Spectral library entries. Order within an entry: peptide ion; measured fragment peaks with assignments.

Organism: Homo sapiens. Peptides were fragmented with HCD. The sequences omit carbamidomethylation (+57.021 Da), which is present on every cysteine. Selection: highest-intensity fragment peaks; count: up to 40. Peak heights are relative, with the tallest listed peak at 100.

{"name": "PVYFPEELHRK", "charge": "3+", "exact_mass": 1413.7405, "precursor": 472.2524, "peakList": [[102.055, 22, "imm(E)"], [120.081, 36, "imm(F)"], [129.102, 33, "y1-H2O"], [130.087, 18, "y1-NH3"], [136.076, 56, "imm(Y)"], [142.087, 16], [144.082, 9], [147.113, 31, "y1"], [169.133, 91, "a2"], [183.149, 91], [188.129, 13], [197.129, 45, "b2"], [211.146, 28], [235.146, 14, "int VY-CO"], [263.140, 22, "int VY"], [283.145, 44], [366.718, 32], [440.280, 23, "y3"], [445.751, 12, "y7-H2O^2"], [454.750, 100, "y7^2"], [501.132, 9], [503.301, 23], [503.434, 9], [507.271, 17], [528.287, 30, "y8^2"], [537.919, 9], [553.367, 12, "y4"], [604.342, 9], [609.832, 22], [623.380, 14], [659.872, 15], [682.416, 18], [732.429, 81], [733.457, 21], [791.394, 9], [811.466, 14], [863.833, 9], [908.497, 84, "y7"], [909.529, 24], [1055.599, 14]]}
Conf.: very high

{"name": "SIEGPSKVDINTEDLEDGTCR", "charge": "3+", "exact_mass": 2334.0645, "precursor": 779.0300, "peakList": [[173.128, 100, "a2"], [175.118, 17, "y1"], [201.123, 45, "b2"], [207.111, 6], [210.024, 8], [216.097, 8, "int NT"], [235.106, 23], [289.096, 7], [313.186, 6, "int PSK"], [321.124, 6], [366.146, 7], [493.218, 52, "y4"], [505.733, 12], [598.225, 18], [606.729, 6], [607.228, 19], [608.243, 49, "y5"], [628.310, 7], [668.346, 7], [737.285, 43, "y6"], [798.432, 6, "b8"], [850.369, 28, "y7"], [864.948, 14], [913.464, 15, "b9"], [914.444, 6], [928.418, 26], [953.472, 7], [954.456, 6], [965.392, 48, "y8"], [1003.469, 7, "y18^2"], [1010.448, 20], [1026.542, 15, "b10"], [1091.486, 45], [1094.440, 29, "y9"], [1121.584, 49], [1140.577, 8, "b11"], [1190.557, 6], [1195.488, 8, "y10"], [1209.684, 30], [1537.623, 6, "y13"]]}
Conf.: very high

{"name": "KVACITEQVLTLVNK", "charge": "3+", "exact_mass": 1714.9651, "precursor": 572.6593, "peakList": [[120.081, 18], [129.103, 10, "y1-H2O"], [136.077, 37], [143.119, 22], [147.114, 8, "y1"], [175.120, 22], [186.076, 7], [215.140, 11], [223.109, 6], [261.158, 27, "y2"], [272.174, 11], [360.227, 17, "y3"], [377.697, 7], [408.422, 7], [430.228, 7], [448.785, 9, "y8-H2O^2"], [473.312, 11, "y4"], [513.261, 7], [516.303, 7], [542.305, 9], [548.323, 9], [560.338, 100], [574.360, 35, "y5"], [629.376, 6, "y11^2"], [643.345, 8], [659.354, 9], [687.446, 60, "y6"], [695.390, 24], [729.360, 6], [772.433, 8], [773.434, 10], [786.517, 35, "y7"], [810.417, 22], [840.521, 18], [842.435, 18], [897.555, 6, "y8-NH3"], [900.457, 8], [914.562, 7], [973.482, 17], [1085.765, 6]]}
Conf.: high